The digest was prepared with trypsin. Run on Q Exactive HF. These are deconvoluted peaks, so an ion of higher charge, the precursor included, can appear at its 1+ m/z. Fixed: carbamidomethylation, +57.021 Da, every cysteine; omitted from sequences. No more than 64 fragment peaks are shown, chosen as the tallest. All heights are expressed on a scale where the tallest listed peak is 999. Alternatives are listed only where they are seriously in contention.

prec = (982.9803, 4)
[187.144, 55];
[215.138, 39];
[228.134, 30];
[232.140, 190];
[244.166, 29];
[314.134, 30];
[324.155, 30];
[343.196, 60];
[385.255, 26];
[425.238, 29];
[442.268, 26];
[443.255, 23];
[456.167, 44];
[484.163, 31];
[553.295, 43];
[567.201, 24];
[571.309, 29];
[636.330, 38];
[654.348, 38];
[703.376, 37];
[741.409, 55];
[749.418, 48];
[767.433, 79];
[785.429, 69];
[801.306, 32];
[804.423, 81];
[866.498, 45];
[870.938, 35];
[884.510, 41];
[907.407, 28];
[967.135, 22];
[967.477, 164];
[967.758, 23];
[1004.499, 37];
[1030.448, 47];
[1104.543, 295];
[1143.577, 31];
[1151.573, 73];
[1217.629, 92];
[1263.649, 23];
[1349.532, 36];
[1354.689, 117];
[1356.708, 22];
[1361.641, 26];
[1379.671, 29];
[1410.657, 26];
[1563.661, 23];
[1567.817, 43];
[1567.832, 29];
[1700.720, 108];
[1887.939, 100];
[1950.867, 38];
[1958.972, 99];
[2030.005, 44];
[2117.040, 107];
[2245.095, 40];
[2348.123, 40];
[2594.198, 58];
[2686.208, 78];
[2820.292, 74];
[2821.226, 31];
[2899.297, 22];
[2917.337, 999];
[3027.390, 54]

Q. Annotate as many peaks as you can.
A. 232.140: y2; 703.376: y7; 804.423: y8; 967.477: y9; 1104.543: y10; 1217.629: y11; 1354.689: y12; 870.938: y16²⁺; 1887.939: y17; 1958.972: y18; 2030.005: y19; 2117.040: y20; 2594.198: y24; 2820.292: y26; 1410.657: y26²⁺; 2917.337: y27; 215.138: b2; 343.196: b3; 442.268: b4; 571.309: b5; 884.510: b8; 3027.390: y28-H2O; 425.238: b4-NH3; 553.295: b5-H2O; 654.348: b6-H2O; 767.433: b7-H2O; 866.498: b8-H2O; 187.144: a2; 228.134: QV internal; 314.134: PES internal; 324.155: PPE internal

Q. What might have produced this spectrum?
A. TLQVETLVQPPESCTESAAFGDTLHIHYTGSLVDGR (0.99)

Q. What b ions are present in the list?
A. b2, b3, b4, b5 and b8.

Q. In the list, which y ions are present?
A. y2, y7, y8, y9, y10, y11, y12, y16, y17, y18, y19, y20, y24, y26 and y27.